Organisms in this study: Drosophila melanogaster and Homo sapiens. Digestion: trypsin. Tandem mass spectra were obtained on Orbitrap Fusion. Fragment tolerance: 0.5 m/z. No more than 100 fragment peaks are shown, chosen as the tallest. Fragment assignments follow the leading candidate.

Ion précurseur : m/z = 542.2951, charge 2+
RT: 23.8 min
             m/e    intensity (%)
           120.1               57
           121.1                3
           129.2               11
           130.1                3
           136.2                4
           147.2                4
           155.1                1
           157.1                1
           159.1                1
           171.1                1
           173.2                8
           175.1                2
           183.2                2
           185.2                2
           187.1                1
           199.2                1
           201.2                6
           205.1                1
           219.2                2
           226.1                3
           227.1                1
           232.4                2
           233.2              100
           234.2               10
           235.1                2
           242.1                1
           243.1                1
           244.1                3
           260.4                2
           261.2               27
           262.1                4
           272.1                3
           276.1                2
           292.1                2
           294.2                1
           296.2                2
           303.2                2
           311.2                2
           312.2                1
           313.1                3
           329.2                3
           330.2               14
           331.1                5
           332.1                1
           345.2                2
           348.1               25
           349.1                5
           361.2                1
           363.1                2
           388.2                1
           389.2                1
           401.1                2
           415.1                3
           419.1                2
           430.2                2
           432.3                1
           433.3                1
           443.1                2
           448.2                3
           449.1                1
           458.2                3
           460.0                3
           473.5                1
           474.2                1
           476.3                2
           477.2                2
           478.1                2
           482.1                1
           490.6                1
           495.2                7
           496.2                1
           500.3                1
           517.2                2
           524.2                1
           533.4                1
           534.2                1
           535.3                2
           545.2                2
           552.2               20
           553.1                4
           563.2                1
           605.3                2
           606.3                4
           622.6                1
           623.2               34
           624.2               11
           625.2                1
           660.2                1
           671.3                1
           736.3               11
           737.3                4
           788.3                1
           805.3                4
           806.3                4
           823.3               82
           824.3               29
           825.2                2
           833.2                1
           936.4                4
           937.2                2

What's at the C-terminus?
That is lysine (K).

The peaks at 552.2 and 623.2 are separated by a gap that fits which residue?
The distance between the peaks is 71.0, which fits the residue mass of alanine (A), 71.0.

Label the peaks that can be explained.
  147.2 y1
  495.2 y4
  552.2 y5
  623.2 y6
  823.3 y8
  936.4 y9
  129.2 y1-H2O
  477.2 y4-H2O
  478.1 y4-NH3
  535.3 y5-NH3
  606.3 y6-NH3
  233.2 a2
  261.2 y2 or b2
  330.2 b3-H2O or y3-H2O
  348.1 y3 or b3
  736.3 y7 or b7
  496.2 y4 isotope
  553.1 y5 isotope
  624.2 y6 isotope
  824.3 y8 isotope
  937.2 y9 isotope

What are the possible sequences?
FISIAGFSNK (confident)

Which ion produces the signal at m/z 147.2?
m/z 147.2 = y1; the last residue (K), charge 1+.